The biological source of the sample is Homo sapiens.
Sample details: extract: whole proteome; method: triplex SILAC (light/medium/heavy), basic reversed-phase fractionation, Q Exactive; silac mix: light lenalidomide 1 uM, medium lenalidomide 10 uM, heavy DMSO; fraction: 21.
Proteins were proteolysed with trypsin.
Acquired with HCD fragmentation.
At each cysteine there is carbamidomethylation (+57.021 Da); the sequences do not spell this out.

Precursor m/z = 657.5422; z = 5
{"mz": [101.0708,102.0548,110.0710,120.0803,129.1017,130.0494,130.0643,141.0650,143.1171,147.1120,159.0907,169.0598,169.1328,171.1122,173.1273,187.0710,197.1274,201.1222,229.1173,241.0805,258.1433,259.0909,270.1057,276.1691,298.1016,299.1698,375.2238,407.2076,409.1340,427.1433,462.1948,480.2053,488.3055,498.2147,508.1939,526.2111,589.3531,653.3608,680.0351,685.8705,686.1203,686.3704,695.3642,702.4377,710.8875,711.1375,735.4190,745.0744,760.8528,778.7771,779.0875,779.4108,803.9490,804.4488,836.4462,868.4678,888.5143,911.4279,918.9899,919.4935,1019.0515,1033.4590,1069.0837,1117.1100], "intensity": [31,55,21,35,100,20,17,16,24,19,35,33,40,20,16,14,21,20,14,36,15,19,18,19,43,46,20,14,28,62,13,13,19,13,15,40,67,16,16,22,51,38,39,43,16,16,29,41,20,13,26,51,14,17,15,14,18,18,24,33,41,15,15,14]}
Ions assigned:
147.1120 y(1) +K
375.2238 y(3) +VE
488.3055 y(4) +L
589.3531 y(5) +T
702.4377 y(6) +L
888.5143 y(7) +W
735.4190 y(12)^2
803.9490 y(13)^2 +H
868.4678 y(14)^2 +E
918.9899 y(15)^2 +T
1019.0515 y(17)^2 +SI
1117.1100 y(19)^2 +PV
745.0744 y(19)^3
187.0710 b(2) +EG
129.1017 y(1)-H2O
258.1433 y(2)-H2O
169.0598 b(2)-H2O
298.1016 b(3)-H2O
427.1433 b(4)-H2O
526.2111 b(5)-H2O
1033.4590 b(9)-H2O
102.0548 a(1)
169.1328 PV-CO internal
173.1273 SI-CO internal
197.1274 PV internal
201.1222 SI internal
229.1173 EV internal
241.0805 EE-H2O internal
259.0909 EE internal
276.1691 FK internal
407.2076 MFK internal
110.0710 H immonium
120.0803 F immonium
159.0907 W immonium
804.4488 y(13)^2 iso1
919.4935 y(15)^2 iso1
Plausible peptides:
  EGEEVMFKTPVSITEHPKINEWLTLVEK - 99%
Theoretical neutral mass: 3282.6846 Da
Precursor error: -3.0 ppm
Matched intensity: 63%
Bond coverage: 13 of 27
Organism: Homo sapiens
Measured neutral mass: 3282.675 Da
Residues the ladder does not order: E1-G2, E3-T9, P10-V11, S12-I13, P17-E21, V26-E27